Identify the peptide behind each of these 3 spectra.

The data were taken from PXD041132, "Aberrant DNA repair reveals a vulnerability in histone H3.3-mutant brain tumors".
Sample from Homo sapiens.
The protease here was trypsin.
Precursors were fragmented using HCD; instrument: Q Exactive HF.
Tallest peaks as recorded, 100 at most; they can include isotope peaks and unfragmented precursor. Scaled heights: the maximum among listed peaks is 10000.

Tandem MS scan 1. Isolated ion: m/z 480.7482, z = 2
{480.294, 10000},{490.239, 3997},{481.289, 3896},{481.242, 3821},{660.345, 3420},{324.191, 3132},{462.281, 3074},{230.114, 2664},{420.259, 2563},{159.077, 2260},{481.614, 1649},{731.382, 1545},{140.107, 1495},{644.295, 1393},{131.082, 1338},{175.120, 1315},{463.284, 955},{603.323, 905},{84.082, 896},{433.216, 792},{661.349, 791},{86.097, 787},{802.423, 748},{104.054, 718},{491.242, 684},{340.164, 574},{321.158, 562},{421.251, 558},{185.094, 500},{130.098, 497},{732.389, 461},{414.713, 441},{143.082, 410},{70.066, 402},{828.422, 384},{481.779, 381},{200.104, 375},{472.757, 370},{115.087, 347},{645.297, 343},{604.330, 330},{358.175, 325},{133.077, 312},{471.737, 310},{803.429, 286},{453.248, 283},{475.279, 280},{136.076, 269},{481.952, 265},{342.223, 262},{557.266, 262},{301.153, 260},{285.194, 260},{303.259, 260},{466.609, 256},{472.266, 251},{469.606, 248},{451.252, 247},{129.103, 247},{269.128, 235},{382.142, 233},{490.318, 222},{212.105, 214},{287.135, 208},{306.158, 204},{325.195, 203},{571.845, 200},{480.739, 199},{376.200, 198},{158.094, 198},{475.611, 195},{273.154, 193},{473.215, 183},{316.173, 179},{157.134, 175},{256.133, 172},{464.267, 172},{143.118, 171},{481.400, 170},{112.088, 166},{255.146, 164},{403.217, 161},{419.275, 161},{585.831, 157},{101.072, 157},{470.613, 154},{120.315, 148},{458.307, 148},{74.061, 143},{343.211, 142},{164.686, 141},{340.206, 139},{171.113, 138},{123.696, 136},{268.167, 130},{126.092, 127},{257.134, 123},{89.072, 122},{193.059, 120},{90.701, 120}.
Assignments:
m/z 86.097: imm(L/I)
m/z 112.088: imm(R-NH3)
m/z 115.087: internal AA-CO
m/z 131.082: a2
m/z 143.082: internal AA
m/z 143.118: internal GL-CO
m/z 158.094: y1-NH3
m/z 159.077: b2
m/z 171.113: internal GL
m/z 175.120: y1
m/z 200.104: internal AAG
m/z 212.105: b3-H2O
m/z 230.114: b3
m/z 301.153: b4
m/z 340.164: b5-H2O
m/z 358.175: b5
m/z 376.200: y4
m/z 433.216: y5
m/z 453.248: b6-H2O
m/z 473.215: y6-NH3
m/z 490.239: y6
m/z 491.242: y6 M+1
m/z 603.323: y7
m/z 604.330: y7 M+1
m/z 660.345: y8
m/z 661.349: y8 M+1
m/z 731.382: y9
m/z 732.389: y9 M+1
m/z 802.423: y10
m/z 803.429: y10 M+1
Proposed peptide: SAAAGLGGGGSR (99%)

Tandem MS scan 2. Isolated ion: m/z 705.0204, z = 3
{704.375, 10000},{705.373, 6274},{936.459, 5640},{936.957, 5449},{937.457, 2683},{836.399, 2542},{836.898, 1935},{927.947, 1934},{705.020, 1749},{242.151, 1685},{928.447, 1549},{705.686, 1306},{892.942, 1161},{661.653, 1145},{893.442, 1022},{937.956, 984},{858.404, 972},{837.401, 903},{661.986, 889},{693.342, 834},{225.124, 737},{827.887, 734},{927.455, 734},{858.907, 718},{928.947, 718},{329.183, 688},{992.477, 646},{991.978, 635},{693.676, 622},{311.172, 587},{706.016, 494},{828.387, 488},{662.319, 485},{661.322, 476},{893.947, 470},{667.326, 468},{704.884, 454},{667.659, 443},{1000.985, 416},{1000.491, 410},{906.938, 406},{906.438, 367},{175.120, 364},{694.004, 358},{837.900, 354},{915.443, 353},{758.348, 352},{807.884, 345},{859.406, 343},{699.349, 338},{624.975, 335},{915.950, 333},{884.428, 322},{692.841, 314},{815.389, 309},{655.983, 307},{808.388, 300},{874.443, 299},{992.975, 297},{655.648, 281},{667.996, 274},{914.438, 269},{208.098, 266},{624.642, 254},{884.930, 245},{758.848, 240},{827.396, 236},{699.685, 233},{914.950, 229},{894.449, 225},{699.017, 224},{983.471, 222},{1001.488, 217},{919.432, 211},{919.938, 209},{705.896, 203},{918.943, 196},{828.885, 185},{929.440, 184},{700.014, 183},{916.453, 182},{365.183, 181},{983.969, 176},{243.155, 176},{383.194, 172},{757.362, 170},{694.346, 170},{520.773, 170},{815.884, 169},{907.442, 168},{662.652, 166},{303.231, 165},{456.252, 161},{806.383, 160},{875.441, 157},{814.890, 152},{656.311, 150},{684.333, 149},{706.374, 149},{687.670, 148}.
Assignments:
m/z 175.120: y1
m/z 225.124: b2-NH3
m/z 242.151: b2
m/z 243.155: b2 M+1
m/z 311.172: b3-H2O
m/z 329.183: b3
m/z 456.252: y6 2+
m/z 520.773: y7 2+
m/z 624.642: y15 3+
m/z 624.975: y15 3+ M+1
m/z 667.326: y16 3+
m/z 667.659: y16 3+ M+1
m/z 667.996: y16 3+ M+2
m/z 684.333: y10-NH3 2+
m/z 692.841: y10 2+
m/z 699.017: precursor-H2O 3+
m/z 699.349: precursor-NH3 3+
m/z 699.685: precursor-NH3 3+ M+1
m/z 700.014: precursor-NH3 3+ M+2
m/z 705.020: precursor 3+
m/z 757.362: y11 2+
m/z 806.383: b14-NH3 2+
m/z 807.884: y12 2+
m/z 808.388: y12 2+ M+1
m/z 827.396: y13-H2O 2+
m/z 827.887: y13-NH3 2+
m/z 828.387: y13-NH3 2+ M+1
m/z 828.885: y13-NH3 2+ M+2
m/z 836.399: y13 2+
m/z 836.898: y13 2+ M+1
m/z 837.401: y13 2+ M+2
m/z 837.900: y13 2+ M+3
m/z 884.428: y14-NH3 2+
m/z 884.930: y14-NH3 2+ M+1
m/z 892.942: y14 2+
m/z 893.442: y14 2+ M+1
m/z 893.947: y14 2+ M+2
m/z 894.449: y14 2+ M+3
m/z 927.455: b9-NH3
m/z 927.947: y15-NH3 2+
m/z 928.447: y15-NH3 2+ M+1
m/z 928.947: y15-NH3 2+ M+2
m/z 936.459: y15 2+
m/z 936.957: y15 2+ M+1
m/z 937.457: y15 2+ M+2
m/z 937.956: y15 2+ M+3
m/z 991.978: y16-NH3 2+
m/z 992.477: y16-NH3 2+ M+1
m/z 992.975: y16-NH3 2+ M+2
m/z 1000.491: y16 2+
m/z 1000.985: y16 2+ M+1
m/z 1001.488: y16 2+ M+2
Proposed peptide: LQSIGTENTEENRRFYR (99%)

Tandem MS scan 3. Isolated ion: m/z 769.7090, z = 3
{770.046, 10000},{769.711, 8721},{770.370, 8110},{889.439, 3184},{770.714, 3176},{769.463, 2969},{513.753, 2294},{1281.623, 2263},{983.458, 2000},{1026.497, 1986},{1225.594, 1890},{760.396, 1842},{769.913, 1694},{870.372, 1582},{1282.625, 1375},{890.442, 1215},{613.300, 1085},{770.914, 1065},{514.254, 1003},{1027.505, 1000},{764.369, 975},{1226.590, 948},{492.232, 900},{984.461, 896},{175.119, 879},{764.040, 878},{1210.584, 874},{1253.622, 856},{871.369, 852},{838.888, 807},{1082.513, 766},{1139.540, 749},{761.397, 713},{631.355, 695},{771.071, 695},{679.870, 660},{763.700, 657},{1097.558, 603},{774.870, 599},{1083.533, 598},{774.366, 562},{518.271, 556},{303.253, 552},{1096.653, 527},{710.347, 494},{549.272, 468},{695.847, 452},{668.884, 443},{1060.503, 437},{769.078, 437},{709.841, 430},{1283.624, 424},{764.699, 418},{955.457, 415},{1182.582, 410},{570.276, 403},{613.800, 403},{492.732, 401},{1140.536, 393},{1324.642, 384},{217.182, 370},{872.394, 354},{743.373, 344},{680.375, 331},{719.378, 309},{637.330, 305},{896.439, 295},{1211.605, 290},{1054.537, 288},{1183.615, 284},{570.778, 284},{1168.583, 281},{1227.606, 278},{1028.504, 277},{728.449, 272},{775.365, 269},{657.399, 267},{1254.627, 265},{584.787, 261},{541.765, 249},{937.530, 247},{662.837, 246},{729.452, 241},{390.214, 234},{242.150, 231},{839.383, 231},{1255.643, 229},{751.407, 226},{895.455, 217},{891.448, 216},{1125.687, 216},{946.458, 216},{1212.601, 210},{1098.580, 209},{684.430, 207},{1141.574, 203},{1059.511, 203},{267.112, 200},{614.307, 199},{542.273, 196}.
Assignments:
m/z 175.119: y1
m/z 242.150: internal LQ
m/z 267.112: internal HE
m/z 390.214: y3
m/z 492.232: b9 2+
m/z 492.732: b9 2+ M+1
m/z 513.753: y8 2+
m/z 514.254: y8 2+ M+1
m/z 518.271: y4
m/z 541.765: b10 2+
m/z 549.272: y9 2+
m/z 570.276: b11 2+
m/z 570.778: b11 2+ M+1
m/z 584.787: y10 2+
m/z 613.300: y11 2+
m/z 613.800: y11 2+ M+1
m/z 614.307: y11 2+ M+2
m/z 631.355: y5
m/z 662.837: y12 2+
m/z 709.841: b14 2+
m/z 710.347: b14 2+ M+1
m/z 719.378: y13 2+
m/z 743.373: y6-NH3
m/z 760.396: y6
m/z 761.397: y6 M+1
m/z 763.700: precursor-H2O 3+
m/z 764.040: precursor-H2O 3+ M+1
m/z 764.369: precursor-H2O 3+ M+2
m/z 764.699: precursor-H2O 3+ M+3
m/z 769.711: precursor 3+
m/z 770.046: precursor 3+ M+1
m/z 774.366: b15 2+
m/z 774.870: b15 2+ M+1
m/z 838.888: b16 2+
m/z 839.383: b16 2+ M+1
m/z 870.372: b8
m/z 871.369: b8 M+1
m/z 889.439: y7
m/z 890.442: y7 M+1
m/z 891.448: y7 M+2
m/z 955.457: a9
m/z 983.458: b9
m/z 984.461: b9 M+1
m/z 1026.497: y8
m/z 1027.505: y8 M+1
m/z 1028.504: y8 M+2
m/z 1054.537: a10
m/z 1082.513: b10
m/z 1139.540: b11
m/z 1140.536: b11 M+1
m/z 1168.583: y10
m/z 1182.582: a12
m/z 1210.584: b12
m/z 1225.594: y11
m/z 1226.590: y11 M+1
m/z 1253.622: a13
m/z 1254.627: a13 M+1
m/z 1281.623: b13
m/z 1282.625: b13 M+1
m/z 1283.624: b13 M+2
Proposed peptide: [Gln->pyro-Glu]-QSAERNSNLVGAAHEELQQSR (99%)